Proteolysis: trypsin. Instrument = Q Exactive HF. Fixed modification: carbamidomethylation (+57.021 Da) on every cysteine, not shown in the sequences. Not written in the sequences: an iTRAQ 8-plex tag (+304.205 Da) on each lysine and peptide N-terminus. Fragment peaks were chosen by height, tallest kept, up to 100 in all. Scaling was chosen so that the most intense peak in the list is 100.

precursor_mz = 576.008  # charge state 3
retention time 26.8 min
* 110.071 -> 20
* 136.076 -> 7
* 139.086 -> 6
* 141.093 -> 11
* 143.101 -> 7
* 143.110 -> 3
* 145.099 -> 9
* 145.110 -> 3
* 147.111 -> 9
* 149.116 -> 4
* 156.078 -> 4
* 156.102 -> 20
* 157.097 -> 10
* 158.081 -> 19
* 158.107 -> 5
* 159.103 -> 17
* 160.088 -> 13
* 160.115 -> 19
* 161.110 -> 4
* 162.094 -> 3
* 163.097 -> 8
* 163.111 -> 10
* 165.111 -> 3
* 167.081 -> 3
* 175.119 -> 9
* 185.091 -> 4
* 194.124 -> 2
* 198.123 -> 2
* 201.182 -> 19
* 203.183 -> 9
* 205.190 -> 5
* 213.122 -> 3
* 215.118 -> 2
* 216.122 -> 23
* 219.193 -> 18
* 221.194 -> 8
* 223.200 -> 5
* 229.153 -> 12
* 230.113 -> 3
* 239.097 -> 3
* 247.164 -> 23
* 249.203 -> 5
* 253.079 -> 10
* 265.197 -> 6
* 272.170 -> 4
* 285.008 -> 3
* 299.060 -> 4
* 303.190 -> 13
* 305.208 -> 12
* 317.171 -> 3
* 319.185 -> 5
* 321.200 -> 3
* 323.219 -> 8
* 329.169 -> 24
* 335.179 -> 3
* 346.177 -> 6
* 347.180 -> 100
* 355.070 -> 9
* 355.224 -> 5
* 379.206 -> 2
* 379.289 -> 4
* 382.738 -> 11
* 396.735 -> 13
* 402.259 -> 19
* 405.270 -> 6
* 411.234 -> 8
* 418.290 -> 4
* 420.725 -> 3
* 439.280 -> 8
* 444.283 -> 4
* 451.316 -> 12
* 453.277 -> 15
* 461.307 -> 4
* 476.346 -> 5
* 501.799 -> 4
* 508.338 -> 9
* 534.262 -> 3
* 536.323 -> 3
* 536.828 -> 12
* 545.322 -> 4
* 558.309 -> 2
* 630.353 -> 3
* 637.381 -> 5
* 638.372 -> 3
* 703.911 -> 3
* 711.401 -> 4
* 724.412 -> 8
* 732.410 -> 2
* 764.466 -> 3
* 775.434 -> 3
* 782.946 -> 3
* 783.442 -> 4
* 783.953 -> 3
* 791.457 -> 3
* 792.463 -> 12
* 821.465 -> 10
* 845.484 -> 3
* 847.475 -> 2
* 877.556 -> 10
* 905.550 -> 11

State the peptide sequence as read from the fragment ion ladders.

Taking the precursor at m/z 576.008 with its charge of 3+, we get a neutral mass of 1725.002 Da.

In the y series, reading runs from the C-terminus and begins at water plus a proton (19.018):
y1 451.316: +432.298 = K(+304.21)
y2 508.338: +57.022 = G
y3 637.381: +129.043 = E
y4 724.412: +87.031 = S
y5 821.465: +97.053 = P
Beyond the last y ion, up to the whole peptide (MH+): 904.54 = an unread stretch

Start at 1.007 (a proton) and follow the b series from the N-terminus:
b(n) 792.463: +791.456 = an unread stretch
b(n) 905.550: +113.087 = L/I

The steps fix <gap 791.456>LPSEGK, where a mass stands for residues that they leave open. L = Leu or Ile.

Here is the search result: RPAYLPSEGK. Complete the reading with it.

791.456 Da is (itraq8)-RPAY, whose residues add up to 791.460.
The whole peptide comes to 1725.003 Da, against 1725.002 measured.

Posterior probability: 99%
Assigned peaks: [(451.316, "y1+"), (508.338, "y2+"), (637.381, "y3+"), (724.412, "y4+"), (821.465, "y5+"), (411.234, "y5++"), (792.463, "b4+"), (396.735, "b4++"), (905.550, "b5+"), (453.277, "b5++"), (501.799, "b6++"), (545.322, "b7++"), (775.434, "b4-NH3+"), (764.466, "a4+"), (877.556, "a5+"), (136.076, "Y immonium")]